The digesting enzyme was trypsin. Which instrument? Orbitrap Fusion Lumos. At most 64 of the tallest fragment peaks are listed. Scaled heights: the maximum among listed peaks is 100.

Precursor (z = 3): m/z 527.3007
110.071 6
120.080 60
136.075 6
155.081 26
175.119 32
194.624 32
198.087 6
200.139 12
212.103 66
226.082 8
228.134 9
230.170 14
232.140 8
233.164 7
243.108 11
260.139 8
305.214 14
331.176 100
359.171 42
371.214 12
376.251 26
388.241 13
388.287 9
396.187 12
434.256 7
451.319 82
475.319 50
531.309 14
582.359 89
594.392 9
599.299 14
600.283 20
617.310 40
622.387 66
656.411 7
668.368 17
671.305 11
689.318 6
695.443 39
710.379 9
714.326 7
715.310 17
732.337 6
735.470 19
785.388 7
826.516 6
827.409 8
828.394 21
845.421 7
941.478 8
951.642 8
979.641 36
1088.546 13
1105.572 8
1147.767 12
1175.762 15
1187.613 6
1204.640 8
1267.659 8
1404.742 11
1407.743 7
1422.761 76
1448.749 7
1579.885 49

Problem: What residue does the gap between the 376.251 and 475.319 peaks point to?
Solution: Here the gap is 99.068, a match for valine (V) with its residue mass of 99.068.

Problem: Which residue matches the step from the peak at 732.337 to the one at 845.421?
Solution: The gap is 113.084, which matches leucine or isoleucine (L/I), residue mass 113.084.

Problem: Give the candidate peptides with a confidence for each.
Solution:
1. [+304.2071]-AVFILDNDGRR (98%)

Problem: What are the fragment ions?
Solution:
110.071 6 none
120.080 60 F immonium
136.075 6 none
155.081 26 none
175.119 32 y1
194.624 32 y3++
198.087 6 none
200.139 12 none
212.103 66 none
226.082 8 none
228.134 9 none
230.170 14 none
232.140 8 none
233.164 7 none
243.108 11 none
260.139 8 none
305.214 14 whole tag
331.176 100 none
359.171 42 none
371.214 12 y3-NH3
376.251 26 b1
388.241 13 y3
388.287 9 none
396.187 12 none
434.256 7 none
451.319 82 none
475.319 50 b2
531.309 14 none
582.359 89 none
594.392 9 a3
599.299 14 y5-H2O
600.283 20 y5-NH3
617.310 40 y5
622.387 66 b3
656.411 7 none
668.368 17 none
671.305 11 none
689.318 6 none
695.443 39 none
710.379 9 none
714.326 7 y6-H2O
715.310 17 y6-NH3
732.337 6 y6
735.470 19 b4
785.388 7 none
826.516 6 none
827.409 8 y7-H2O
828.394 21 y7-NH3
845.421 7 y7
941.478 8 y8-NH3
951.642 8 none
979.641 36 none
1088.546 13 y9-NH3
1105.572 8 y9
1147.767 12 none
1175.762 15 none
1187.613 6 y10-NH3
1204.640 8 y10
1267.659 8 none
1404.742 11 none
1407.743 7 none
1422.761 76 none
1448.749 7 none
1579.885 49 p